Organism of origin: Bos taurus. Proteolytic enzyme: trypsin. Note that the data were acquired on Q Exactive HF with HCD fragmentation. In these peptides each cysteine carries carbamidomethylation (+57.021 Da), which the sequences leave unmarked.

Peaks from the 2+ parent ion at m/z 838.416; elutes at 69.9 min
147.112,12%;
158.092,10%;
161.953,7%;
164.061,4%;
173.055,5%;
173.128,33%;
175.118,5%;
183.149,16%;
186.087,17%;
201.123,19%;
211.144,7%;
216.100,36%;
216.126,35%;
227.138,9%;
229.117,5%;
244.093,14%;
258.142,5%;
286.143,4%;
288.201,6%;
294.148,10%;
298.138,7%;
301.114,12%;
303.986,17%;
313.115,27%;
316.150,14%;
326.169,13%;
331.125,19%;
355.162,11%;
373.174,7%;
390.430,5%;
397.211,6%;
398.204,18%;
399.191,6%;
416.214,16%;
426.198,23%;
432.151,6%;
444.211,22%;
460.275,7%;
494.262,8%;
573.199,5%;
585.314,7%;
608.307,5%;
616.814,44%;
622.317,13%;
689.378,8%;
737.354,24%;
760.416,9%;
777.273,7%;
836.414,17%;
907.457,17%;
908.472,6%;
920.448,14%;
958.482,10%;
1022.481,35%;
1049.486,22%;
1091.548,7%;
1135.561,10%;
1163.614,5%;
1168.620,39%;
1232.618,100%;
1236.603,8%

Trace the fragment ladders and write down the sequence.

Precursor record: m/z 838.416 | charge 2+ | neutral mass 1674.817 Da.

From a start of water plus a proton (19.018), the y ions read from the C-terminal end:
y1 147.112: +128.094 = K
y2 294.148: +147.036 = M(+15.99)
y4 494.262: +200.114 = a gap, perhaps L/I + S, or T + V
y5 622.317: +128.055 = Q
y6 737.354: +115.037 = D
y7 836.414: +99.060 = V
y8 907.457: +71.043 = A
y9 1022.481: +115.024 = D
y10 1135.561: +113.080 = L/I
y11 1232.618: +97.057 = P
Last y -> MH+ (whole peptide): 443.21 = residues left unassigned

Reading from the N-terminal end, the b series starts at a proton (1.007):
b2 201.123: +200.116 = a gap, perhaps L/I + S, or T + V
b3 316.150: +115.027 = D
b4 373.174: +57.024 = G
b5 444.211: +71.037 = A

These steps get as far as [200.116 Da]DGAPLDAVDQ[200.114 Da]M[Oxidation]K, leaving the gaps open. Mass does not tell L from I, so L stands for either.

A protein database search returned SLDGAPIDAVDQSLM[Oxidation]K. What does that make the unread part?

Gap 200.116 -> SL (200.116)
Gap 200.114 -> SL (200.116)
Peptide mass: 1674.813 Da (calculated).

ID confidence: confident
Annotated peaks: 147.112 -> y1, 173.055 -> int(DG), 173.128 -> a2, 183.149 -> int(PI-CO), 201.123 -> b2, 211.144 -> int(PI), 216.100 -> int(QS), 229.117 -> int(LD), 244.093 -> int(DQ), 294.148 -> y2, 298.138 -> b3-H2O, 313.115 -> int(DQS-H2O), 316.150 -> b3, 326.169 -> int(PID), 331.125 -> int(DQS), 355.162 -> b4-H2O, 373.174 -> b4, 416.214 -> a5, 426.198 -> b5-H2O, 444.211 -> b5, 494.262 -> y4, 608.307 -> y11-NH3^2, 616.814 -> y11^2, 622.317 -> y5, 737.354 -> y6, 836.414 -> y7, 907.457 -> y8, 958.482 -> y9-CH4SO, 1022.481 -> y9, 1135.561 -> y10, 1168.620 -> y11-CH4SO, 1232.618 -> y11